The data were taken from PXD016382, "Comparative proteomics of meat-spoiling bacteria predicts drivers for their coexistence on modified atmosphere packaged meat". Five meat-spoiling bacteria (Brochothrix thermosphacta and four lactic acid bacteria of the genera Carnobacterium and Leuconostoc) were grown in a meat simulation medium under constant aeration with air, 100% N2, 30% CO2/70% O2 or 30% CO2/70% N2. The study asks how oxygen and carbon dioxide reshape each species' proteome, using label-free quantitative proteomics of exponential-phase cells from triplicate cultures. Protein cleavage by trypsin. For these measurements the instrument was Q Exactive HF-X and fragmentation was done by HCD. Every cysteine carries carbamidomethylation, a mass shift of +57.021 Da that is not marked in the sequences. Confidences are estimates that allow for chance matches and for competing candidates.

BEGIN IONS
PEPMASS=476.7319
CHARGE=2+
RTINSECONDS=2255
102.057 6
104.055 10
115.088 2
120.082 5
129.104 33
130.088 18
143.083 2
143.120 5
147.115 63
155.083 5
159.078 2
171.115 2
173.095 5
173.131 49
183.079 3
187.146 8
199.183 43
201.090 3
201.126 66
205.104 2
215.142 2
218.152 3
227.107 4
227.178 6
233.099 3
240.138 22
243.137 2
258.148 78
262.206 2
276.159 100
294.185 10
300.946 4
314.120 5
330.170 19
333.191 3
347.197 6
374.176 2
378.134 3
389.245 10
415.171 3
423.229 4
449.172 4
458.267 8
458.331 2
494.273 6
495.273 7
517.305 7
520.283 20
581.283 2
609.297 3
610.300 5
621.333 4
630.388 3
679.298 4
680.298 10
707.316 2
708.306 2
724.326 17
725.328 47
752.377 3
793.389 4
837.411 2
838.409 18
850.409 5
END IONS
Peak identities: 147.12 -> y1 +K, 294.19 -> y2 +F, 423.23 -> y3 +E, 520.28 -> y4 +P, 621.33 -> y5 +T, 752.38 -> y6 +M, 201.09 -> b2 +EA, 129.10 -> y1-H2O, 130.09 -> y1-NH3, 183.08 -> b2-H2O, 314.12 -> b3-H2O, 415.17 -> b4-H2O, 102.06 -> a1, 173.10 -> a2, 374.18 -> int(PEF), 104.06 -> imm(M), 120.08 -> imm(F)
Suggested sequence: EAMTPEFK 99%
PTMs: none
Chemical formula: C42H65N9O14S
Mass error: +12.7 ppm
Backbone bonds with an ion: 6 of 7
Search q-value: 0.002
From protein: Serine hydroxymethyltransferase (glyA, A0AAW9JP78)
Position in protein: 271-278
Taxon: Carnobacterium maltaromaticum
Neutral mass: 951.449 Da
Order not fixed by the main ion series: E1-A2